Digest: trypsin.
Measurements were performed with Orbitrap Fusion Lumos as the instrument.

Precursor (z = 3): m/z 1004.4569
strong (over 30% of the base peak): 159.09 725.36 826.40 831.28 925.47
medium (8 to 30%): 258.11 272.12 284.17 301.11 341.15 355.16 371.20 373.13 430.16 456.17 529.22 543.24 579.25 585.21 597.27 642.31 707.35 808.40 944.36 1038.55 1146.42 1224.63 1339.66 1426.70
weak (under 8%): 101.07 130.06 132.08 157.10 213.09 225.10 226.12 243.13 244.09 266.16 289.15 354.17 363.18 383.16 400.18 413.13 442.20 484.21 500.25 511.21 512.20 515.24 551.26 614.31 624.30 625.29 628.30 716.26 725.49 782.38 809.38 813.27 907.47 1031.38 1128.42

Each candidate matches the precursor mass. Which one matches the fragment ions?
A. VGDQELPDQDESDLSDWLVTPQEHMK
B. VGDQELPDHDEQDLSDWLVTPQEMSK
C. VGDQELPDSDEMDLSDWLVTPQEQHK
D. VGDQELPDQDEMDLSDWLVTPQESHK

D (VGDQELPDQDEMDLSDWLVTPQESHK).

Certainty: confident
Peaks accounted for: {"imm. Q": 101.07, "b2": 157.10, "imm. W": 159.09, "internal PD": 213.09, "internal SH": 225.10, "internal PQ": 226.12, "internal EL": 243.13, "internal DQ": 244.09, "internal QE": 258.11, "y2-H2O": 266.16, "b3": 272.12, "y2": 284.17, "internal GDQ": 301.11, "internal PDQ": 341.15, "internal PQE": 355.16, "y6++": 363.18, "y3": 371.20, "internal DQE": 373.13, "b4-NH3": 383.16, "b4": 400.18, "internal GDQE": 430.16, "internal PQES": 442.20, "internal PDQD": 456.17, "y4": 500.25, "b5-H2O": 511.21, "b5-NH3": 512.20, "b5": 529.22, "internal PQESH": 579.25, "internal PDQDE": 585.21, "a6": 614.31, "b6-H2O": 624.30, "b6-NH3": 625.29, "y5": 628.30, "b6": 642.31, "y6-H2O": 707.35, "internal PDQDEM": 716.26, "y6": 725.36, "y7-H2O": 808.40, "y7-NH3": 809.38, "y7": 826.40, "y8-H2O": 907.47, "y8": 925.47, "y9": 1038.55, "y10": 1224.63, "y11": 1339.66, "y12": 1426.70}